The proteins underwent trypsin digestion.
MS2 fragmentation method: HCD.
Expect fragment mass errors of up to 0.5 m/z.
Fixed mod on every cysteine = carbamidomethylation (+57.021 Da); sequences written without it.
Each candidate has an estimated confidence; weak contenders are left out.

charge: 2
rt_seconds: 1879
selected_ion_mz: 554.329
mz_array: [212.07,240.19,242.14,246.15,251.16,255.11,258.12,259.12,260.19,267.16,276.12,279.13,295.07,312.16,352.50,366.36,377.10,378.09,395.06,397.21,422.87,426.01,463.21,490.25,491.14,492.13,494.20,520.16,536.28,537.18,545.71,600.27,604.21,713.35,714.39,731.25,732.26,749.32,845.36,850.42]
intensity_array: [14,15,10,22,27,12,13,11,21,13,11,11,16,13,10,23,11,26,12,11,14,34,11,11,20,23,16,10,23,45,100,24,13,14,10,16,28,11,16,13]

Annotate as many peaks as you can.
mz,ion
246.15,y2 +VK
600.27,y5 +LQI
713.35,y6 +I
850.42,y7 +H
426.01,y7^2
258.12,b2 +QE
395.06,b3 +H
749.32,b6 +ILQ
377.10,b3-H2O
378.09,b3-NH3
491.14,b4-NH3
604.21,b5-NH3
731.25,b6-H2O
732.26,b6-NH3
845.36,b7-NH3
490.25,y8^2 or b4-H2O

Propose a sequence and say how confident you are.
QEHILQIVK 99%

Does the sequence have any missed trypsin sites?
No.

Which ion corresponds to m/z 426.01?
Identity of m/z 426.01: y7^2 - the last 7 residues (HILQIVK), charge 2+.

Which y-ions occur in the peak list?
y2, y5, y6 and y7.